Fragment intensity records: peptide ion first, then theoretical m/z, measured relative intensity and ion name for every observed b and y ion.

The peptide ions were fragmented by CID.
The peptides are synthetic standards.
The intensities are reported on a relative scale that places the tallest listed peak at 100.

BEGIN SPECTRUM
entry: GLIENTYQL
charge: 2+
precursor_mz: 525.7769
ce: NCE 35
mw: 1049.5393
Ion m/z	abundance (%)	annotation
260.160	39	y2
284.197	28	b3
413.239	83	b4
423.224	39	y3
628.330	33	b6
638.314	67	y5
767.357	33	y6
791.393	39	b7
880.441	11	y7
919.452	100	b8
END SPECTRUM

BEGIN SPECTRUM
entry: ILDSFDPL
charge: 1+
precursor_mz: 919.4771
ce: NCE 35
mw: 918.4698
Ion m/z	abundance (%)	annotation
342.202	4	b3
344.182	3	y3
429.234	4	b4
576.303	11	b5
578.282	11	y5
691.330	100	b6
693.309	5	y6
788.383	3	b7
END SPECTRUM

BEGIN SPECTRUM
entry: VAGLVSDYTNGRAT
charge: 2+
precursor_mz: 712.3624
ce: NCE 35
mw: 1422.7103
Ion m/z	abundance (%)	annotation
228.134	4	b3
341.218	23	b4
440.287	25	b5
527.319	3	b6
542.257	4	y10^2
598.799	3	y11^2
617.315	4	b12^2
619.316	14	y6
627.310	12	y12^2
642.346	11	b7
652.833	72	b13^2
662.828	6	y13^2
782.379	19	y7
805.409	7	b8
897.406	19	y8
984.438	100	y9
1083.506	42	y10
1253.612	4	y12
END SPECTRUM